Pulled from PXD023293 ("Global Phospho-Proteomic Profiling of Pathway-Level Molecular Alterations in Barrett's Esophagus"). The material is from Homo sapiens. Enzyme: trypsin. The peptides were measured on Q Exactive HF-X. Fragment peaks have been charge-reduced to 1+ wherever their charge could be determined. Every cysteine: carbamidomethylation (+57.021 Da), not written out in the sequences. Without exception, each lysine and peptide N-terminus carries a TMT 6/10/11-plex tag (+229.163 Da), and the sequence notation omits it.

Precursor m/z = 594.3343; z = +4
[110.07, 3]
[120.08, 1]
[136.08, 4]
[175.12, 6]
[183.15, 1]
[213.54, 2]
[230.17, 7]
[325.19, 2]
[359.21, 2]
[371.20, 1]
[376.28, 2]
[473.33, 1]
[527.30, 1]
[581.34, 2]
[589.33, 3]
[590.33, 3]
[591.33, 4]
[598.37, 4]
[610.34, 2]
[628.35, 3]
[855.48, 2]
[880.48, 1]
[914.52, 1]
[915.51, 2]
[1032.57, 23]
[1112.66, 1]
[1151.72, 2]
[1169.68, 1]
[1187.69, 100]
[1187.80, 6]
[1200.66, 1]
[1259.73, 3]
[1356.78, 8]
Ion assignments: 175.12 [y(1) +R] | 1112.66 [y(8)] | 1259.73 [y(9) +F] | 1356.78 [y(10) +P] | 359.21 [b(1) +E] | 527.30 [b(3) +PA] | 628.35 [b(4) +T] | 855.48 [b(6) +IN] | 915.51 [y(14)-H2O^2+] | 610.34 [b(4)-H2O] | 120.08 [immonium F] | 136.08 [immonium Y] | 230.17 [tag ion]
Best hit: EPATINYPFEKGPLSPR (confidence 0.99)
Modified residues: only the fixed ones
Molecular formula: C104[13C]8H174N24[15N]2O30
Calculated monoisotopic mass: 2373.3098 Da
Backbone bonds with an ion: 8 of 16
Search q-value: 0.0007
Taxon: Homo sapiens
Observed mass: 2373.308 Da